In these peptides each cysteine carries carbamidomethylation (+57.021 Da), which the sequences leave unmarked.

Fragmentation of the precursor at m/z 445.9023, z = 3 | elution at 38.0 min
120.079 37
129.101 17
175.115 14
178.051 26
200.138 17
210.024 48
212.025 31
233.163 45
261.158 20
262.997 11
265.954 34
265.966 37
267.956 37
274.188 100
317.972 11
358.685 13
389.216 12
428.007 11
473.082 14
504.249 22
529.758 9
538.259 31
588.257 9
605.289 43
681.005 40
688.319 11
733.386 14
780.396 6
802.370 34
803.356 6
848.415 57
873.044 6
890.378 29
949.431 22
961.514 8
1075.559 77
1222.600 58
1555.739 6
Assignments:
  274.188 y2
  389.216 y3
  504.249 y4
  605.289 y5
  733.386 y6
  848.415 y7
  1075.559 y9
  1222.600 y10
  261.158 b2
  588.257 y5-NH3
  358.685 y6-NH3²⁺
  529.758 y9-NH3²⁺
  233.163 a2
  120.079 imm. F
Ranking: {"LFNLDKTDDVR": "99%"}
Mods: none; Chemical formula: C58H94N16O20; Theoretical neutral mass: 1334.6830 Da; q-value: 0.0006

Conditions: Enzymatic digestion was performed using trypsin.